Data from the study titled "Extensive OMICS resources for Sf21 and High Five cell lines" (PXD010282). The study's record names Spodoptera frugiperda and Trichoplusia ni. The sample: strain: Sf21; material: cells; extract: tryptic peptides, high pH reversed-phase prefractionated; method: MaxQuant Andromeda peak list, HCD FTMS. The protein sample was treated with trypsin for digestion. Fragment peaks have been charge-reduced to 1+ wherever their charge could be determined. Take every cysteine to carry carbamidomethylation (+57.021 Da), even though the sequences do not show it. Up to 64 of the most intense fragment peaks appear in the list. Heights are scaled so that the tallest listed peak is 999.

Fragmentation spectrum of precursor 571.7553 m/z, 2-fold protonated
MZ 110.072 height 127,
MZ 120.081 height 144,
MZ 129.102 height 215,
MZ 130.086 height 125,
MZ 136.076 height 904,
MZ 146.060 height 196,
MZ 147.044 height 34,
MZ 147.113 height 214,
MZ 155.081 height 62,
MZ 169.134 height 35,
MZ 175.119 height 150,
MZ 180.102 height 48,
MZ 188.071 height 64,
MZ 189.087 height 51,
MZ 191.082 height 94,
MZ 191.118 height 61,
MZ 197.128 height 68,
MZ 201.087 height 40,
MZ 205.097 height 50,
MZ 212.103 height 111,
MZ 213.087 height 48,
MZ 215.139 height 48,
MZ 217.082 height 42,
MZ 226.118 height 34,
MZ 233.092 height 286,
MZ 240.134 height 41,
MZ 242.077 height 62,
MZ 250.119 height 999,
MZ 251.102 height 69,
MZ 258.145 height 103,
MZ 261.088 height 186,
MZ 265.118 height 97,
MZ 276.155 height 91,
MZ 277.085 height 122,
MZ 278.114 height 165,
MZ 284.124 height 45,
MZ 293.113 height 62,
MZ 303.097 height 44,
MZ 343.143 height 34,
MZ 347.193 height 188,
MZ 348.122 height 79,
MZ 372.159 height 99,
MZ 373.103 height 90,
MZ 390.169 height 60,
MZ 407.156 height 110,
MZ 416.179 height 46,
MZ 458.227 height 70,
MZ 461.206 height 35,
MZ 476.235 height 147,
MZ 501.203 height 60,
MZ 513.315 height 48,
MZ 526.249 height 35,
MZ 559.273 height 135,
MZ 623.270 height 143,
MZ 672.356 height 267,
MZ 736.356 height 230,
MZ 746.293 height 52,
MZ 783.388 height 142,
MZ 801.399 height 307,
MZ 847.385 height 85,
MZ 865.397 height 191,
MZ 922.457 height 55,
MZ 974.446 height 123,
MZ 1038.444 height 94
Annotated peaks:
| m/z | ion |
|---|---|
| 147.113 | y1 +K |
| 276.155 | y2 +E |
| 347.193 | y3 +A |
| 476.235 | y4 +E |
| 623.270 | y5 +M(+15.99) |
| 736.356 | y6 +L |
| 865.397 | y7 +E |
| 278.114 | b2 +NY |
| 407.156 | b3 +E |
| 129.102 | y1-H2O |
| 130.086 | y1-NH3 |
| 258.145 | y2-H2O |
| 458.227 | y4-H2O |
| 559.273 | y5-CH4SO |
| 672.356 | y6-CH4SO |
| 801.399 | y7-CH4SO |
| 847.385 | y7-H2O |
| 261.088 | b2-NH3 |
| 250.119 | a2 |
| 201.087 | int. EA |
| 265.118 | int. YE-CO |
| 277.085 | int. M(+15.99)E |
| 293.113 | int. YE |
| 348.122 | int. M(+15.99)EA |
| 372.159 | int. ELM(+15.99)-H2O |
| 390.169 | int. ELM(+15.99) |
| 461.206 | int. LM(+15.99)EA |
| 136.076 | Imm-Y |
Shortlist:
- NYELM(+15.99)EAEK, very strong, 99%
Modified residues: oxidation on M5 | Calculated mass: 1141.4961 Da | Bonds covered: 7 of 8 | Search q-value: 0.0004 | Stretches of unproven order: N1-Y2